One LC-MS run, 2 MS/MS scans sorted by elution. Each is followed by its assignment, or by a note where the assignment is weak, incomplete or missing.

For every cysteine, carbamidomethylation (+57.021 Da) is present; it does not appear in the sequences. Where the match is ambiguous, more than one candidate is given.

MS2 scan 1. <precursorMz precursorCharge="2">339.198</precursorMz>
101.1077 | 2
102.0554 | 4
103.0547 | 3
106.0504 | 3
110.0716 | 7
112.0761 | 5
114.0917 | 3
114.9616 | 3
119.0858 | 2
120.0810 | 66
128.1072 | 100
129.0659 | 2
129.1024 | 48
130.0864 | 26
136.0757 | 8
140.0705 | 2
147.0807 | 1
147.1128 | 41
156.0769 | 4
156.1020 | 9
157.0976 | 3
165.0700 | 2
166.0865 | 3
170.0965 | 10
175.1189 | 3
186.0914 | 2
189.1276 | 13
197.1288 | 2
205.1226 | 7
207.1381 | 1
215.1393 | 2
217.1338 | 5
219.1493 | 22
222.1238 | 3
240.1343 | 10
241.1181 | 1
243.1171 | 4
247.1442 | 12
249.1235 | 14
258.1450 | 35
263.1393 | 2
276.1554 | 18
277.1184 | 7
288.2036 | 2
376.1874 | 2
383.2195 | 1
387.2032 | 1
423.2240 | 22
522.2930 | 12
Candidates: not identified

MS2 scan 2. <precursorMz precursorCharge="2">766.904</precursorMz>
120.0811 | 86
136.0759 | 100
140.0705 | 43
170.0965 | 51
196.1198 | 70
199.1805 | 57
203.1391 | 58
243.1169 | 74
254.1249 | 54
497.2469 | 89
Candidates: unidentified

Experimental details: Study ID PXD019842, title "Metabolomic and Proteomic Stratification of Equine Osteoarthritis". Sample species: Equus caballus. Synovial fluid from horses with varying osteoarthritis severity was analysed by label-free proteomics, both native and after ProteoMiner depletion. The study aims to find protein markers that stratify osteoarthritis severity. Conditions of this sample: material: synovial fluid; extract: ProteoMiner depleted. The digestion used trypsin. Instrument for these spectra: Q Exactive.